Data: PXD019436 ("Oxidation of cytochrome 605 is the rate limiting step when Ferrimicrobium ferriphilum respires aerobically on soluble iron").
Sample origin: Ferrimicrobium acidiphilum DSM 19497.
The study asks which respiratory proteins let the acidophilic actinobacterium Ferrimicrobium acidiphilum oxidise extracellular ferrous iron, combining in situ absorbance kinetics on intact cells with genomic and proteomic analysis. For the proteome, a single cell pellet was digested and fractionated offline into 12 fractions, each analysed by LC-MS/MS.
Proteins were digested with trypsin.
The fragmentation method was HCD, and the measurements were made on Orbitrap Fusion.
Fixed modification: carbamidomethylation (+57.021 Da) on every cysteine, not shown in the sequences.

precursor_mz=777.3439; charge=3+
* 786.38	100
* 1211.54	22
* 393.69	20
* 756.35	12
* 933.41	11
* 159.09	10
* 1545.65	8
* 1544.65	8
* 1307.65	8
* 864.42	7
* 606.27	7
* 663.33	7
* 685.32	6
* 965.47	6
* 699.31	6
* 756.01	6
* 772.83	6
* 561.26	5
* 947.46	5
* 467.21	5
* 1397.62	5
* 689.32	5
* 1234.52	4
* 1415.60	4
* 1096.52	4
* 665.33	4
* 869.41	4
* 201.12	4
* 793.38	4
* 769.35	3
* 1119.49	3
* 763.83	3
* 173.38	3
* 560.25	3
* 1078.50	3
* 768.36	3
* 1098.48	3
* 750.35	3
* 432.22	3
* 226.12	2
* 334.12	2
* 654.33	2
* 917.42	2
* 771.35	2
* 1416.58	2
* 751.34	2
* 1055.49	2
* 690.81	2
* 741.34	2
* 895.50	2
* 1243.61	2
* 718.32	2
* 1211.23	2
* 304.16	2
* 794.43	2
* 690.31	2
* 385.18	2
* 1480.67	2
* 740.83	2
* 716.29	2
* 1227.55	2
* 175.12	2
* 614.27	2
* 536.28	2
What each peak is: Imm-W (159.09); y(1) (175.12); internal-PQ (226.12); y(2) (304.16); internal-WM[Oxidation] (334.12); y(6)-NH3++ (385.18); y(6)++ (393.69); y(3) (432.22); y(7)++ (467.21); b(5) (536.28); y(8)++ (560.25); y(4) (561.26); b(12)++ (606.27); b(6) (665.33); y(5) (689.32); b(13)-H2O++ (690.31); b(13)-H2O++ 13C (690.81); b(13)++ (699.31); precursor-CH4SO+++ (756.01); precursor-CH4SO+++ 13C (756.35); b(14)-H2O++ (763.83); y(6)-H2O (768.36); y(6)-NH3 (769.35); precursor-H2O+++ (771.35); b(14)++ (772.83); y(6) (786.38); b(8) (793.38); b(9) (864.42); y(7)-CH4SO (869.41); y(7) (933.41); b(10)-H2O (947.46); b(10) (965.47); y(8)-CH4SO (1055.49); b(11)-H2O (1078.50); b(11) (1096.52); y(8) (1119.49); b(12) (1211.54); y(9) (1234.52); b(13) (1397.62); b(14) (1544.65); b(14) 13C (1545.65)
Peptide call: IGEVHEGAATMDWM[Oxidation]PQEQER
How sure: 99%
Mods: oxidation on M14 | Formula: C97H148N28O35S2 | Protein: Elongation factor G (fusA2, A0A0D8FXL9) | Species: Ferrimicrobium acidiphilum | Observed mass: 2329.010 Da